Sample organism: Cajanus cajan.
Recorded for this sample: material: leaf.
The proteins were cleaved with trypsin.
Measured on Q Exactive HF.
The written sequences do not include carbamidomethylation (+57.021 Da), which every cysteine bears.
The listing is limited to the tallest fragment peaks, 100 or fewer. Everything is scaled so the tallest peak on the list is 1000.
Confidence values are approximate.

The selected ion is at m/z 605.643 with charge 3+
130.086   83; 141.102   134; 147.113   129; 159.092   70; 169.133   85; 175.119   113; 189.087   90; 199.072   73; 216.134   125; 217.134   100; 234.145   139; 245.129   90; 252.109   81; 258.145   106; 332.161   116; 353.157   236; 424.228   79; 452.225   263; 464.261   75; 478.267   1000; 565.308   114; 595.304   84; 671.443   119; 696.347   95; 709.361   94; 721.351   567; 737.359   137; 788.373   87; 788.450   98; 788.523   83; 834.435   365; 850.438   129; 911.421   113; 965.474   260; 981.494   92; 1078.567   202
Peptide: DGLTGGHVIMLGADPFSK
Estimated probability: 0.90
Elemental formula: C80H127N21O25S
Matched intensity: 68%
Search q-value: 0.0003
Species: Cajanus cajan
Precursor neutral mass: 1813.907 Da
Peak assignments: 478.267: y(4), 721.351: y(7), 834.435: y(8), 965.474: y(9), 353.157: int. TGGH, 1078.567: y(10), 234.145: y(2), 737.359: b(8), 147.113: y(1), 850.438: b(9), 216.134: y(2)-H2O, 332.161: int. PFS, 258.145: a(3), 217.134: int. PF-CO, 709.361: a(8), 245.129: int. PF, 130.086: y(1)-NH3, 252.109: int. GGH